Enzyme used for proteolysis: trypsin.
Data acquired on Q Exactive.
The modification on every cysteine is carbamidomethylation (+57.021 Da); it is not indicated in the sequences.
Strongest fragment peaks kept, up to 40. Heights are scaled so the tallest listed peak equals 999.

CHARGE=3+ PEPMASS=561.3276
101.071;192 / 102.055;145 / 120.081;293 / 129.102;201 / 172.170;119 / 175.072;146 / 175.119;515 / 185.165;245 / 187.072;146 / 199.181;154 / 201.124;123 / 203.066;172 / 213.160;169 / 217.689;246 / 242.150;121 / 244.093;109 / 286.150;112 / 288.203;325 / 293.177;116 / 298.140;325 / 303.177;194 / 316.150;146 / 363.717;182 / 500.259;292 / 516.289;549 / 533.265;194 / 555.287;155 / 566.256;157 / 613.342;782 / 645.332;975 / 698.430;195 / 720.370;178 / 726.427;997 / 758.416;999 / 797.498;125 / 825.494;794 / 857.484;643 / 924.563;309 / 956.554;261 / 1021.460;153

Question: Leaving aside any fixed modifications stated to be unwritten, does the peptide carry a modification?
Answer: No, there is none to report.

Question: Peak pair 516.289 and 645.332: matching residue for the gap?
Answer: The spacing of 129.043 matches glutamate (E), whose residue mass is 129.043.

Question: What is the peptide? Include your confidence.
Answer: NRQTIIVVLENVQR
ID confidence: near certain

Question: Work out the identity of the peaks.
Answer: 101.071: imm. Q, 102.055: imm. E, 175.119: y1, 185.165: int IV-CO, 213.160: int IV, 244.093: int EN, 286.150: y2-NH3, 303.177: y2, 363.717: b6++, 500.259: b4, 516.289: y4, 613.342: b5, 645.332: y5, 698.430: a6, 726.427: b6, 758.416: y6, 797.498: a7, 825.494: b7, 857.484: y7, 924.563: b8, 956.554: y8

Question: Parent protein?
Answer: Apolipoprotein B-100 (APOB, P04114), residues 2084 to 2097.

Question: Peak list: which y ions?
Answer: y1, y2, y4, y5, y6, y7 and y8.

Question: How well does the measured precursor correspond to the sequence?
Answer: Computed m/z 561.3284, giving -1.5 ppm error.

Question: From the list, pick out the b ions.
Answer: b4, b5, b6, b7 and b8.